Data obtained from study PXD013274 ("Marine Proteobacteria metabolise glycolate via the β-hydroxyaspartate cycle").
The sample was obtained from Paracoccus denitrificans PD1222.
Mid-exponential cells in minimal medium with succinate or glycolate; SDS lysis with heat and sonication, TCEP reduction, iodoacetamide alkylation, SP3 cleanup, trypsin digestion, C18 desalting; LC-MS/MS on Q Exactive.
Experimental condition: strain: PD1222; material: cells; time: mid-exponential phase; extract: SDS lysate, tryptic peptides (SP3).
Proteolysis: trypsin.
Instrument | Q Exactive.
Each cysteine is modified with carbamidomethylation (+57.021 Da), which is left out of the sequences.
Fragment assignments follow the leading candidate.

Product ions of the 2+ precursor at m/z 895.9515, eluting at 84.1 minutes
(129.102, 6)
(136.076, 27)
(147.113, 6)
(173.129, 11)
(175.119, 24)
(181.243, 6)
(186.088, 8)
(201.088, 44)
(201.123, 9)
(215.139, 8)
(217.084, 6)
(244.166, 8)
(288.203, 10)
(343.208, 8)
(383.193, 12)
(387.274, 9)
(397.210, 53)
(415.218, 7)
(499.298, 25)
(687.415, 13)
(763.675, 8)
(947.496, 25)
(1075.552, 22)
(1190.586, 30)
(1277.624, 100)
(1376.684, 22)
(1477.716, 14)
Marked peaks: 173.13 int. TV-CO, 175.12 y1, 201.09 b2, 201.12 int. TV, 215.14 int. IT, 288.20 y2, 387.27 y3, 397.21 b4-H2O, 415.22 b4, 687.42 y6, 947.50 y8, 1075.55 y9, 1190.59 y10, 1277.62 y11, 1376.68 y12, 1477.72 y13
Match: AEITVSDQEMTQAVLR (near certain, 99%)
PTMs: none
Chemical formula: C74H127N21O28S
Precursor mass error: +0.2 ppm
Share of listed intensity explained: 77%
Protein: Trigger factor (tig, A1B0F4)
Protein's organism: Paracoccus denitrificans
Observed mass: 1789.888 Da
Residues the ladder does not order: A1-E2, E9-M10, T11-A13